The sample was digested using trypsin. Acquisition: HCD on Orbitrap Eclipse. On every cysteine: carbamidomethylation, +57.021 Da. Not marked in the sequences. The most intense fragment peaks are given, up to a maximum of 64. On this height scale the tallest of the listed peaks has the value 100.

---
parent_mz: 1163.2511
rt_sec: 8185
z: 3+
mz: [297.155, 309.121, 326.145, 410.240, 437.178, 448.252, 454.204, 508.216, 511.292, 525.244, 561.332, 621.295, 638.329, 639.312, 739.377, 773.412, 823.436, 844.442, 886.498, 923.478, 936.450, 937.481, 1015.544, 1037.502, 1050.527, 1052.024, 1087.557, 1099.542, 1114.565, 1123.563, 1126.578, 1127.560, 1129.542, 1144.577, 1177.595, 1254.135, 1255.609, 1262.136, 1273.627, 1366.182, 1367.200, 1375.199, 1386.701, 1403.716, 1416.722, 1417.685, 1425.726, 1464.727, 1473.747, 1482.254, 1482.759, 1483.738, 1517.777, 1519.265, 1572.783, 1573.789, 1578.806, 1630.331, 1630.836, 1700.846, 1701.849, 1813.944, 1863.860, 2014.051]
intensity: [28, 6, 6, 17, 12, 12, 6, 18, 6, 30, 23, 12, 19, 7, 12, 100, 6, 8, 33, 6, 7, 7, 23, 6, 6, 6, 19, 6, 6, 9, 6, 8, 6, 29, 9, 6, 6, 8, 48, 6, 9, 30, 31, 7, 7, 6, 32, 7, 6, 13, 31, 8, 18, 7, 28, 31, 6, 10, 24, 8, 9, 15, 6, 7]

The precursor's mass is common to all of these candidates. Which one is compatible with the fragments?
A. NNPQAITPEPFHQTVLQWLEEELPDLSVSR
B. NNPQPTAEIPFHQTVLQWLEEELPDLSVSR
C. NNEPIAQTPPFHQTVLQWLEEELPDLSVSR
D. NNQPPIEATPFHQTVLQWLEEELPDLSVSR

NNPQAITPEPFHQTVLQWLEEELPDLSVSR (A).

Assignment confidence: 99%
Fragment ions:
y4: 448.252
y5: 561.332
y7: 773.412
y8: 886.498
y9: 1015.544
y10: 1144.577
y11: 1273.627
y12: 1386.701
y13: 1572.783
y14: 1700.846
y15: 1813.944
y17: 2014.051
y21²⁺: 1262.136
y23²⁺: 1375.199
y24²⁺: 1425.726
y25²⁺: 1482.254
y26²⁺: 1517.777
y28²⁺: 1630.331
b3: 326.145
b4: 454.204
b5: 525.244
b6: 638.329
b7: 739.377
y10-H2O: 1126.578
y10-NH3: 1127.560
y11-H2O: 1255.609
y23-H2O²⁺: 1366.182
y24-H2O²⁺: 1416.722
y25-NH3²⁺: 1473.747
b3-NH3: 309.121
b4-NH3: 437.178
b5-NH3: 508.216
b6-NH3: 621.295
b19-NH3²⁺: 1099.542
int(PQA): 297.155
int(PQAI): 410.240
y25²⁺+i: 1482.759
y13+i: 1573.789
y28²⁺+i: 1630.836
y14+i: 1701.849